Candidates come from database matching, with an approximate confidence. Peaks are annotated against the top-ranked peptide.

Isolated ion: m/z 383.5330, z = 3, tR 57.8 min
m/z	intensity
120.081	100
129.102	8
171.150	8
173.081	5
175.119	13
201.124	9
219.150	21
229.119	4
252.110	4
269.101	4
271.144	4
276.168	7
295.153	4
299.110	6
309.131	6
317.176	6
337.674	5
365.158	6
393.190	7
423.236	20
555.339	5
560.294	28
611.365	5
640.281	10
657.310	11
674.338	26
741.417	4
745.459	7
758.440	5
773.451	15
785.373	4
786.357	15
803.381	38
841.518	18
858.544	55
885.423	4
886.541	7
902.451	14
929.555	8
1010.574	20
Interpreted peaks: immonium F = 120.081 | y1 = 175.119 | int VE-CO = 201.124 | a2 = 219.150 | int VE = 229.119 | int NH = 252.110 | y2 = 276.168 | y5^2 = 337.674 | y6-H2O^2 = 393.190 | y3 = 423.236 | y4 = 560.294 | y5-NH3 = 657.310 | y5 = 674.338 | y6-H2O = 785.373 | y6-NH3 = 786.357 | y6 = 803.381 | y7-NH3 = 885.423 | y7 = 902.451
Ranked matches:
#1 FVVENHFTR	very strong, 99%
Molecular formula: C53H77N15O14
Intensity explained: 61%
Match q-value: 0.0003
Source protein: Collagen alpha-3(VI) chain (COL6A3, P12111)
Position in protein: 328-336

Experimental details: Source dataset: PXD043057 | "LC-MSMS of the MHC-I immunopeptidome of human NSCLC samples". The sample under study is from Homo sapiens. Conditions of this sample: material: lung tumor tissue; clinical group: non-small cell lung carcinoma; extract: MHC class I immunoprecipitation (W6/32), eluted peptides. Measurement was carried out with no protease digestion. Instrument used: orbitrap.